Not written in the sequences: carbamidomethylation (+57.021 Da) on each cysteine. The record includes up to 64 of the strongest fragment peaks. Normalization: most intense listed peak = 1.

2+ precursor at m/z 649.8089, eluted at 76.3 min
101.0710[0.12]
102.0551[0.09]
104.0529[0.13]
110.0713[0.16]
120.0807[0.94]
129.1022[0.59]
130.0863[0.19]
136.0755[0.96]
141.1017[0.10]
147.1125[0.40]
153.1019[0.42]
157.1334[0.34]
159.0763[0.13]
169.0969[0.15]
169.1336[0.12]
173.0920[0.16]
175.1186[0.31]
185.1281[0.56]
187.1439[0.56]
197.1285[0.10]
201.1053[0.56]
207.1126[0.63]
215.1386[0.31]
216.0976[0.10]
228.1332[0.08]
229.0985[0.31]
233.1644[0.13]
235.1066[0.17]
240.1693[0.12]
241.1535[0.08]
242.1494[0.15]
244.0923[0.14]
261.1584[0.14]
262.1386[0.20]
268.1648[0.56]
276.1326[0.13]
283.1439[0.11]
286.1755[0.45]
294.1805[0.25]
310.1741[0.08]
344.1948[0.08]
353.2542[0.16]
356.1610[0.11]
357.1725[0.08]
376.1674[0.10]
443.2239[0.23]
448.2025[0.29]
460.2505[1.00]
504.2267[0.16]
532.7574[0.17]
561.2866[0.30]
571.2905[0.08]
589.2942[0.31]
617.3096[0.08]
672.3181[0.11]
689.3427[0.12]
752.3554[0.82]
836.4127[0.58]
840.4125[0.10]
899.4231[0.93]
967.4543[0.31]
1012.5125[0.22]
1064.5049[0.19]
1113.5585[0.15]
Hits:
1. YAPMFQIGEDK (0.50)
2. YAPMFQLGEDK (0.50)
These differ only by I and L, which have the same mass.
Peak labels (first sequence): {"147.1125": "y1", "262.1386": "y2", "448.2025": "y4", "561.2866": "y5", "689.3427": "y6", "836.4127": "y7", "967.4543": "y8", "1064.5049": "y9", "532.7574": "y9++", "235.1066": "b2", "129.1022": "y1-H2O", "130.0863": "y1-NH3", "672.3181": "y6-NH3", "207.1126": "a2", "376.1674": "internal PMF", "504.2267": "internal PMFQ", "617.3096": "internal PMFQI", "101.0710": "Imm-Q", "102.0551": "Imm-E", "104.0529": "Imm-M", "120.0807": "Imm-F", "136.0755": "Imm-Y"}

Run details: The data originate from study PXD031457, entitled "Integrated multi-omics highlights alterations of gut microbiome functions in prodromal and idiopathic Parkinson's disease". Conditions of this sample: organism: human gut metagenome; material: feces. The digestion used trypsin. Spectra from Q Exactive HF.